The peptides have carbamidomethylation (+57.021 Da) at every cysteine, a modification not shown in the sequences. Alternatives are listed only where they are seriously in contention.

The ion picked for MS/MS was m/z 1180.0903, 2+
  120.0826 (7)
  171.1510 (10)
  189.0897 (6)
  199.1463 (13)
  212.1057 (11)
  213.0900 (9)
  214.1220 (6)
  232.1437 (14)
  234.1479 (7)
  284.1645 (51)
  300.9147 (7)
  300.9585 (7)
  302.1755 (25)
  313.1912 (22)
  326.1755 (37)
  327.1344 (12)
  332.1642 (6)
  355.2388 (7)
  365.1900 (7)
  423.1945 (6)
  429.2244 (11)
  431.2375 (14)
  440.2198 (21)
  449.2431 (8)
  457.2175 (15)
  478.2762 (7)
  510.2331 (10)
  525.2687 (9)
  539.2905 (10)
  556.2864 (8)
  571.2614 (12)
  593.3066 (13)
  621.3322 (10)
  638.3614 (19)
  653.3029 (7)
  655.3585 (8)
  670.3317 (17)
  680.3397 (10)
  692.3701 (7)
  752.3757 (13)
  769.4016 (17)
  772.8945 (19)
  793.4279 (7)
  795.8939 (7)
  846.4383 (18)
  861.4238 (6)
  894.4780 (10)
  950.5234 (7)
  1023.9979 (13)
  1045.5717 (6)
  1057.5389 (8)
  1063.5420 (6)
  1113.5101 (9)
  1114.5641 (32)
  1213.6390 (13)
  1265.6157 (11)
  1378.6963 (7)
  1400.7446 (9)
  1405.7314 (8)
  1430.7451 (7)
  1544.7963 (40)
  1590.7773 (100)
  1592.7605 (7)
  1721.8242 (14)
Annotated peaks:
- 234.1479: y2 +SK
- 365.1900: y3 +M
- 478.2762: y4 +L
- 593.3066: y5 +D
- 692.3701: y6 +V
- 1063.5420: y9 +EEL
- 1265.6157: y11 +SD
- 1378.6963: y12 +L
- 1590.7773: y14 +PD
- 795.8939: y14²⁺
- 1721.8242: y15 +M
- 1023.9979: y18²⁺ +PDL
- 199.1463: b2 +VV
- 313.1912: b3 +N
- 525.2687: b5 +PD
- 638.3614: b6 +L
- 769.4016: b7 +M
- 621.3322: b6-NH3
- 752.3757: b7-NH3
- 171.1510: a2
- 326.1755: int. PDL
- 327.1344: int. NPD
- 440.2198: int. NPDL
- 457.2175: int. PDLM
ID: VVNPDLMPDLSDEELVDLMSK
ID confidence: 99%
Other candidates: n/a
Mods: none | Chemical formula: C101H167N23O37S2 | Calculated monoisotopic mass: 2358.1335 Da | Mass error: +13.8 ppm | Explained intensity: 45% | Bond coverage: 13 of 20 | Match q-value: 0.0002 | Protein match: Pyruvate dehydrogenase E1 component subunit alpha (pdhA, A0AAW9K911) | Residues: 34-54 | Organism: Carnobacterium maltaromaticum | Order not shown by the fragments: P4-D5, P8-D9, S11-D12, E13-L15, S20-K21

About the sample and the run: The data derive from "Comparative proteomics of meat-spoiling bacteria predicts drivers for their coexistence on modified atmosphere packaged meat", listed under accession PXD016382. Sample conditions: material: bacterial cells; medium: meat simulation medium; time: exponential growth phase. Cleavage enzyme: trypsin. Fragmentation by HCD; spectra measured on Q Exactive HF-X.